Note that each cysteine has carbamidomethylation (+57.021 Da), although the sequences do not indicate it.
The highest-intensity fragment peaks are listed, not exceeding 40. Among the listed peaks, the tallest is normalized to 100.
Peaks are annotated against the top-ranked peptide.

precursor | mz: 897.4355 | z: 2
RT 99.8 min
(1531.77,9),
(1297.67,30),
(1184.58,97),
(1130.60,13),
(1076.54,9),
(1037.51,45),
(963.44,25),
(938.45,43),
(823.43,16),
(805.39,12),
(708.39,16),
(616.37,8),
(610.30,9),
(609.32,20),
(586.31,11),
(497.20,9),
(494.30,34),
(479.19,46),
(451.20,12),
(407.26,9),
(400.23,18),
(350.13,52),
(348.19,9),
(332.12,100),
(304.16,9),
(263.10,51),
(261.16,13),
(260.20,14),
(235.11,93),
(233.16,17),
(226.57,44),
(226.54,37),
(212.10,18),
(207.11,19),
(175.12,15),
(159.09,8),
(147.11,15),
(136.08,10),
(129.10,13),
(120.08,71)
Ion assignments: 147.11 -> y1 +K | 260.20 -> y2 +L | 407.26 -> y3 +F | 494.30 -> y4 +S | 609.32 -> y5 +D | 708.39 -> y6 +V | 823.43 -> y7 +D | 938.45 -> y8 +D | 1037.51 -> y9 +V | 1184.58 -> y10 +F | 1297.67 -> y11 +I | 1531.77 -> y13 +SF | 263.10 -> b2 +DF | 350.13 -> b3 +S | 497.20 -> b4 +F | 129.10 -> y1-H2O | 332.12 -> b3-H2O | 479.19 -> b4-H2O | 235.11 -> a2 | 233.16 -> FI-CO internal | 261.16 -> FI internal | 348.19 -> SFI internal | 120.08 -> immonium F
Hits:
1) DFSFIFVDDVDSFLK (confidence 99%)
PTMs: none
Molecular formula: C86H120N16O26
Calculated mass: 1792.8560 Da
Backbone bonds with an ion: 13 of 14
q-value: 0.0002
Protein match: Reverse gyrase (rgy, H9UDK4)
Location: 200-214

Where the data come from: The specimen is from Fervidobacterium pennivorans DSM 9078. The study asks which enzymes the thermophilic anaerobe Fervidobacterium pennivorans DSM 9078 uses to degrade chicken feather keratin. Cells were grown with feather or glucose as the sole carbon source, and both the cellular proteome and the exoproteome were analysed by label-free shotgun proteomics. Sample conditions: strain: DSM 9078; genome: CP003260. Proteolysis: trypsin. Acquisition instrument: Orbitrap Exploris 480.